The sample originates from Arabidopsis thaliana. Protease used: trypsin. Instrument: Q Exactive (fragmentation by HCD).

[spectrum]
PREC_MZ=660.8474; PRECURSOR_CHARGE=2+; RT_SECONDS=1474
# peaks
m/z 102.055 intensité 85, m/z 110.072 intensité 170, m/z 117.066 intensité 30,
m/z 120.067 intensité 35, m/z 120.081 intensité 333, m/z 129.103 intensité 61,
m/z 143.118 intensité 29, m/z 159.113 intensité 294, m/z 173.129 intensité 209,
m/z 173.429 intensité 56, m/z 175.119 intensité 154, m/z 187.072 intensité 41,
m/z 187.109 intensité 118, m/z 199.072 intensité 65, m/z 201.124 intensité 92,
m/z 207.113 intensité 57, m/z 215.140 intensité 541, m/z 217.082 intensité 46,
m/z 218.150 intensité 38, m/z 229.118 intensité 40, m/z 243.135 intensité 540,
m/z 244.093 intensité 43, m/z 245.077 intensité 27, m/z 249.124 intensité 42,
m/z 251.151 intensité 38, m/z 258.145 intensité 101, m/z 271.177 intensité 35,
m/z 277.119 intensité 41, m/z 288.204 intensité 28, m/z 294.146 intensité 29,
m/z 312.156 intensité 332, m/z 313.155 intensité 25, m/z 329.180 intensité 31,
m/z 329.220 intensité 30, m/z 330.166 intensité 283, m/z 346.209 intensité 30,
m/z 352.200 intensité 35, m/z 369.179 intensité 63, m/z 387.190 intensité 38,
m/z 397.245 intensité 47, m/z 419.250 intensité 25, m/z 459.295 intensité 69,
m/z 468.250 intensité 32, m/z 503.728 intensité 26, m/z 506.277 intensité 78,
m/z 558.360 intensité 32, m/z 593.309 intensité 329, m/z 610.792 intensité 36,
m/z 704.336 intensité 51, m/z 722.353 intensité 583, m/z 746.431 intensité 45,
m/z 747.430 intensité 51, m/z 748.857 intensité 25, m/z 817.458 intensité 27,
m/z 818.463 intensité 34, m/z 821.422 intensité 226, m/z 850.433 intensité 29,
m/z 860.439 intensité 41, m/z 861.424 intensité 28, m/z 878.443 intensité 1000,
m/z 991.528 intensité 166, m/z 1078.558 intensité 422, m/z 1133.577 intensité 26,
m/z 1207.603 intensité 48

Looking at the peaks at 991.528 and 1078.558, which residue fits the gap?
The gap amounts to 87.030; the matching residue is serine (S) at residue mass 87.032.

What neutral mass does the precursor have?
1319.680 Da, calculated as (m/z − 1.00728) × 2.

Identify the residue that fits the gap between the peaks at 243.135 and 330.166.
Gap of 87.031 observed, consistent with residue mass 87.032 for serine (S).

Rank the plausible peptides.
{"IESLGVESSMIR": "99%"}

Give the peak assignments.
  878.44 y8+
  722.35 y6+
  215.14 a2+
  243.14 b2+
  1078.56 y10+
  312.16 b3-H2O+
  593.31 y5+
  330.17 b3+
  821.42 y7+
  173.13 SL-CO internal
  991.53 y9+
  175.12 y1+
  258.15 SLG internal
  201.12 SL internal
  102.06 E immonium
  506.28 y4+
  199.07 ES-H2O internal
  704.34 y6-H2O+
  1207.60 y11+
  217.08 ES internal
  860.44 y8-H2O+
  229.12 VE internal
  387.19 ESLG internal
  271.18 y2-NH3+
  288.20 y2+
  861.42 y8-NH3+

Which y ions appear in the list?
y1, y2, y4, y5, y6, y7, y8, y9, y10 and y11.

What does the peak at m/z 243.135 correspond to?
The peak at m/z 243.135 belongs to b2+, i.e. the first 2 residues (IE), charge 1+.

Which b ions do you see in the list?
b2 and b3.

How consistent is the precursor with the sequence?
Referenced to the computed m/z of 660.8450, the error is +3.6 ppm.